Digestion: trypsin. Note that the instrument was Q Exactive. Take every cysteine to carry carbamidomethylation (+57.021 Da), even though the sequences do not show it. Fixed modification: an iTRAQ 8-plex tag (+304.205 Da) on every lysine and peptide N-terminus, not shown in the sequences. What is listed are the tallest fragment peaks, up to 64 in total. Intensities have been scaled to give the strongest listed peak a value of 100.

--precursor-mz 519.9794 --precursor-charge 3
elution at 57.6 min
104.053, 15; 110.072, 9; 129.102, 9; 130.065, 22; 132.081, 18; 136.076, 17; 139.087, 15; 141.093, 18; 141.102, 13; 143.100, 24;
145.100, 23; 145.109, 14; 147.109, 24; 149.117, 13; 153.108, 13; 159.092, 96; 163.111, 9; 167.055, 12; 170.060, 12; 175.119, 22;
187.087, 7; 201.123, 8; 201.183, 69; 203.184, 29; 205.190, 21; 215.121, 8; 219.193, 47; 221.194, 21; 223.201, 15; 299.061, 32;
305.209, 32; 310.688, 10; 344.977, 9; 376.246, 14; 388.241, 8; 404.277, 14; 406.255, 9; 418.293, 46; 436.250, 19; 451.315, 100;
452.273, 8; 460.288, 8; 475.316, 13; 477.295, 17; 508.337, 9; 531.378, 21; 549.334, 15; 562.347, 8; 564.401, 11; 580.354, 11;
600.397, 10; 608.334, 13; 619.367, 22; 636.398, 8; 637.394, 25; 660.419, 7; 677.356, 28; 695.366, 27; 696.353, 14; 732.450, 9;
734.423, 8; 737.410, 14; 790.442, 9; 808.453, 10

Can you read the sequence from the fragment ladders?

Precursor at m/z 519.9794 and 3+, hence neutral mass 1556.916 Da.

b ions: N-terminus first, starting mass one proton (1.007):
b1 406.255: +405.248 = T with the terminal +304.21
b2 477.295: +71.040 = A
b3 608.334: +131.039 = M
b4 695.366: +87.032 = S
b5 808.453: +113.087 = L/I
Remainder from the last b ion to MH+ minus water: 731.46 = an unassigned stretch

So far the sequence reads TAMSL{731.46}, with masses in place of the unread parts. Any L could be I.

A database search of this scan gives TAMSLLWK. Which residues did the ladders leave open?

731.46 Da is LWK[+304.2054], whose residues add up to 731.464.
Total: 1556.921 Da calculated, 1556.916 Da from the precursor.

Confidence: 0.99
Fragment annotation:
  104.053 immonium M
  159.092 immonium W
  305.209 cleaved tag
  310.688 y2-NH3^2
  406.255 b1
  451.315 y1
  477.295 b2
  608.334 b3
  637.394 y2
  677.356 b4-H2O
  695.366 b4
  790.442 b5-H2O
  808.453 b5